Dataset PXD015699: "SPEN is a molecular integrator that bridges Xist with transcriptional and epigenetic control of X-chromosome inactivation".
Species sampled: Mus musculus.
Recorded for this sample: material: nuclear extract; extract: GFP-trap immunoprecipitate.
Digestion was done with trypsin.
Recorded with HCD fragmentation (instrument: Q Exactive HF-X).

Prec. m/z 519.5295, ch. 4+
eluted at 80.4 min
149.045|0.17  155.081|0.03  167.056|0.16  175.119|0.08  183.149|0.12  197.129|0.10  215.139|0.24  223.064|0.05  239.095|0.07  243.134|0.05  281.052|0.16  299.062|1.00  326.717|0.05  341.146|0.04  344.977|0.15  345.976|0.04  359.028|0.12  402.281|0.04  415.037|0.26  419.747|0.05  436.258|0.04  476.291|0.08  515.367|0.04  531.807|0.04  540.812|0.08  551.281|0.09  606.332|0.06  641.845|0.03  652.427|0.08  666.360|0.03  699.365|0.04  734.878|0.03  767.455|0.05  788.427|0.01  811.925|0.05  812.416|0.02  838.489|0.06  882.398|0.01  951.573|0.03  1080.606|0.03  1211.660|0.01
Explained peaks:
* 175.119 = y1 +R
* 402.281 = y3 +VK
* 515.367 = y4 +L
* 652.427 = y5 +H
* 326.717 = y5^2+
* 767.455 = y6 +D
* 838.489 = y7 +A
* 419.747 = y7^2+
* 951.573 = y8 +L
* 476.291 = y8^2+
* 540.812 = y9^2+ +E
* 1211.660 = y10 +M
* 606.332 = y10^2+
* 641.845 = y11^2+ +A
* 699.365 = y12^2+ +D
* 734.878 = y13^2+ +A
* 811.925 = y15^2+ +GP
* 243.134 = b2 +EL
* 531.807 = y9-18^2+
* 215.139 = a2
* 341.146 = internal GPAD
* 436.258 = internal PLGPA
* 551.281 = internal PLGPAD
Peptide call: ELPLGPADAMELADHLVKR
ID confidence: 99%
Mods: none | Formula: C91H151N25O28S | Backbone bonds with an ion: 14 of 18 | Stretches of unproven order: E1-L2, P3-L4, G5-P6, V17-K18